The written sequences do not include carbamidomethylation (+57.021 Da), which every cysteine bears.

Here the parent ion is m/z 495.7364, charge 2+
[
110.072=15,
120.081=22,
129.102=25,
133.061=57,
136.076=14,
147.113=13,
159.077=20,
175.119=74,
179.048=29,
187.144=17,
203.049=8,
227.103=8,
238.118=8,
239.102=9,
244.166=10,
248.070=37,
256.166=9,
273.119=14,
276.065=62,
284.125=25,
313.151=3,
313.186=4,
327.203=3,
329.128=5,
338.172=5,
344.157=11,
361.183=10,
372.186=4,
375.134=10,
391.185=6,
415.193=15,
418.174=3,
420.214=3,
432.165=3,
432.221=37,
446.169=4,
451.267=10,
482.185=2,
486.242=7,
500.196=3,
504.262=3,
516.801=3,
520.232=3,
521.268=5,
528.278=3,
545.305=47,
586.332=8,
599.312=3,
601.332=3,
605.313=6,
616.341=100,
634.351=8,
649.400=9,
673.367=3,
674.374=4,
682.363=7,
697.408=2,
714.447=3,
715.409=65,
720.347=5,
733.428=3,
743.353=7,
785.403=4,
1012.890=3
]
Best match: N(+0.98)CVAIAADR
Probability correct: 99%
Close rivals: none in contention
PTMs: deamidation on N1
Formula: C39H67N13O15S
Explained intensity: 54%
Bonds covered: 6 of 8
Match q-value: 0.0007
From protein: Proteasome subunit beta type-3 (Psmb3, Q9R1P1)
Residues: 18-26
Protein's organism: Mus musculus
Precursor neutral mass: 989.458 Da
Peak annotations:
175.119  y1
248.070  a2
256.166  int. AIA
273.119  y2-NH3
276.065  b2
327.203  int. AIAA
344.157  y3-NH3
361.183  y3
375.134  b3
415.193  y4-NH3
418.174  a4
432.221  y4
446.169  b4
528.278  y5-NH3
545.305  y5
599.312  y6-NH3
616.341  y6
715.409  y7

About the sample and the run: This sample is of Mus musculus origin. Experimental condition: material: small intestine-derived extracellular vesicles; treatment: high-fat diet; extract: ultracentrifugation and sucrose cushion EV pellet. The peptides come from proteins digested with trypsin. The experiment used Q Exactive HF as its mass spectrometer.